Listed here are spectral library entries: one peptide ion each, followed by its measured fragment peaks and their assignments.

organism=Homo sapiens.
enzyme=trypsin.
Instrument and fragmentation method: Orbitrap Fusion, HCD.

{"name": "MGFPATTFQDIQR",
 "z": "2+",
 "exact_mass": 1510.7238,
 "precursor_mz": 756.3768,
 "ms2": [[110.072, 84], [120.081, 558, "imm. F"], [129.103, 329], [130.087, 115], [133.086, 93], [136.077, 320], [141.103, 174], [143.120, 77], [147.114, 185], [148.134, 143], [148.156, 302], [148.165, 172], [159.092, 112], [168.348, 71], [169.098, 163], [173.129, 342], [175.120, 353, "y1"], [183.115, 85], [185.093, 106], [187.108, 90], [187.146, 103], [189.070, 161, "b2"], [197.131, 102], [201.125, 401], [213.089, 230], [215.140, 99], [243.136, 94], [244.133, 83], [244.169, 173], [253.321, 79], [272.164, 178], [284.198, 97], [296.200, 99], [323.175, 101], [371.196, 117, "PATT internal"], [427.182, 87], [549.801, 84], [575.298, 94], [588.809, 355, "y10^2"], [598.834, 295], [599.337, 999], [623.685, 135], [623.803, 97], [654.248, 117], [658.354, 448], [662.324, 140], [735.354, 121], [759.368, 102], [806.419, 171, "y6"], [872.443, 136], [886.508, 149], [907.468, 105, "y7"], [939.947, 124], [948.454, 310], [948.954, 403], [985.603, 161], [1008.521, 213, "y8"], [1033.986, 129], [1079.557, 281, "y9"], [1176.605, 296, "y10"], [1196.673, 161], [1197.664, 542]]}
P(correct): 0.99